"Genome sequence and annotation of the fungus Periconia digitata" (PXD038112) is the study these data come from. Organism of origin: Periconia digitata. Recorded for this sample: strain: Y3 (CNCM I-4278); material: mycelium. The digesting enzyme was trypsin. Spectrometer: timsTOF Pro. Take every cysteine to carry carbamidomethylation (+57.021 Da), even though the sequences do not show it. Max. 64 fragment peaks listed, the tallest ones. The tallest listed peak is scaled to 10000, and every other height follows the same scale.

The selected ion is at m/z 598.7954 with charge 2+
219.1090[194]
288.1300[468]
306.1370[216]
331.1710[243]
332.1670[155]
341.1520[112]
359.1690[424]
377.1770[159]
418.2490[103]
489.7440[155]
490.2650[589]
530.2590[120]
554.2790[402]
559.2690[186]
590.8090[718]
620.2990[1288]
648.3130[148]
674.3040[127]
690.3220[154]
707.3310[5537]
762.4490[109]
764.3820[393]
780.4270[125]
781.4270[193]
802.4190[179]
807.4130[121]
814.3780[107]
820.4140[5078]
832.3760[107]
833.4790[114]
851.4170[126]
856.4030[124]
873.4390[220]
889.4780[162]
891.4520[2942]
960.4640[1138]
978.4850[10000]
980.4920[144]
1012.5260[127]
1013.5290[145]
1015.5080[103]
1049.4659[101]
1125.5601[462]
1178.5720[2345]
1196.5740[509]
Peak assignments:
620.30 y5
707.33 y6
820.41 y7
891.45 y8
978.49 y9
489.74 y9++
1125.56 y10
219.11 b2
377.18 b4
490.27 b5
873.44 y8-H2O
960.46 y9-H2O
554.28 y10-H2O++
288.13 b3-H2O
359.17 b4-H2O
What it could be:
- AFSALSETGWK	0.99
Elemental formula: C55H81N13O17 | Bond coverage: 6 of 10 | Taxon: Periconia digitata | Observed mass: 1195.576 Da